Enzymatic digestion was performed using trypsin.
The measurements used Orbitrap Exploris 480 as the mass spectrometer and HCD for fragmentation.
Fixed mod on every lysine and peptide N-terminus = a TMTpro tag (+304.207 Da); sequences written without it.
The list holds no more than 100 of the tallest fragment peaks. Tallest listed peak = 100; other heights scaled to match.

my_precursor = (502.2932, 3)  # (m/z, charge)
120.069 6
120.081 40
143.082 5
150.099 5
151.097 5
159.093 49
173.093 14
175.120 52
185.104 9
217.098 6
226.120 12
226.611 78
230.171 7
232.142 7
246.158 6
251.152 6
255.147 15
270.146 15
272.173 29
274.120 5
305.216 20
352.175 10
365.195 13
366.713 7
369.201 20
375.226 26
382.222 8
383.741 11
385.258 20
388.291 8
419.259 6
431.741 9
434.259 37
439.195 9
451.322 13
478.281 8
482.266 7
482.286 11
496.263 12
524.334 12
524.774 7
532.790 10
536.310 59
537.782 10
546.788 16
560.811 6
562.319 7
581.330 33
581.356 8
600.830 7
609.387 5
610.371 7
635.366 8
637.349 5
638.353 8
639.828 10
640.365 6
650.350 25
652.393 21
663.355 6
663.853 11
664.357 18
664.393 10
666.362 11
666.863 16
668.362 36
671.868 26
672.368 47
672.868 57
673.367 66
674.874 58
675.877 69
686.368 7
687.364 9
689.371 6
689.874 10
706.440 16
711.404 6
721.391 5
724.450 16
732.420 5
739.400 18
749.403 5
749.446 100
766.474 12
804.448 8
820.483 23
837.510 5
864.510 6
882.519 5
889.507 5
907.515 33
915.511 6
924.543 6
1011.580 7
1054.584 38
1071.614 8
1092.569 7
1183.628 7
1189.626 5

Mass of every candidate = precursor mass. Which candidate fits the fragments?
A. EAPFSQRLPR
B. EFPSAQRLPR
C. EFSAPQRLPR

Candidate C, EFSAPQRLPR. Totals of matched b and y ions: 8 for A, 9 for B and 15 for C.

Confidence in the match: 99%
Fragment annotation:
imm. F	120.081
y1	175.120
y2-17	255.147
y2	272.173
tag ion	305.216
y6-17^2	375.226
int. PQR	382.222
y6^2	383.741
y3	385.258
y7^2	419.259
b1	434.259
y4-17	524.334
y9^2	536.310
b7^2	560.811
b2	581.330
a3	640.365
b3-18	650.350
y5-17	652.393
b3	668.362
a4	711.404
b4-18	721.391
b4	739.400
y6-17	749.446
y6	766.474
y7-17	820.483
y7	837.510
y8-17	907.515
y8	924.543
y9-17	1054.584
y9	1071.614